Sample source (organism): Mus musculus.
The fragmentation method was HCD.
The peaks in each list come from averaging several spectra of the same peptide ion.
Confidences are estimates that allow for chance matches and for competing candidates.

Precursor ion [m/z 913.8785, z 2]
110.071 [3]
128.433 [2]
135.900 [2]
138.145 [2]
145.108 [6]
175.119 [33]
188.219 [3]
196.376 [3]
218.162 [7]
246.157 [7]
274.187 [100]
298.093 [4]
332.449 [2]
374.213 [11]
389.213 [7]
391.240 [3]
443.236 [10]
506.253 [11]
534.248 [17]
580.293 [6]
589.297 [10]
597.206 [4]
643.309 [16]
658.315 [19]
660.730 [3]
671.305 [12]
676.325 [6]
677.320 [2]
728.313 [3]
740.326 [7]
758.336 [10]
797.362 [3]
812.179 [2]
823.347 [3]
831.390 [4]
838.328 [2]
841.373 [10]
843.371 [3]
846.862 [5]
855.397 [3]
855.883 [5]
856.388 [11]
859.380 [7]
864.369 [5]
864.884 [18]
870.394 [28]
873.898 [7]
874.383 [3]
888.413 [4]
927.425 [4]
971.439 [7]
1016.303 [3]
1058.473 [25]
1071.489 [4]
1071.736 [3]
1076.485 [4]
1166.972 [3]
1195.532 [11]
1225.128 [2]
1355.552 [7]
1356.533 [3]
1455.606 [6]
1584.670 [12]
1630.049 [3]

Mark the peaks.
110.071: immonium H
145.108: whole tag
175.119: y1
218.162: a1
246.157: b1
274.187: y2
298.093: int C(cam)H
374.213: b2
389.213: y3
506.253: a3
534.248: b3
589.297: y5
643.309: a4
658.315: y6-H3PO4
671.305: b4
740.326: b5-H2O
758.336: b5
831.390: a6
841.373: b6-H2O
859.380: b6
864.884: parent-H3PO4++
870.394: y8-H3PO4
971.439: y9-H3PO4
1058.473: y10-H3PO4
1195.532: y11-H3PO4
1355.552: y12-H3PO4
1455.606: b12-H3PO4

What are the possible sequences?
(itraq4)-TQC(cam)HSTPDS(ph)AEDVR
Confidence: probable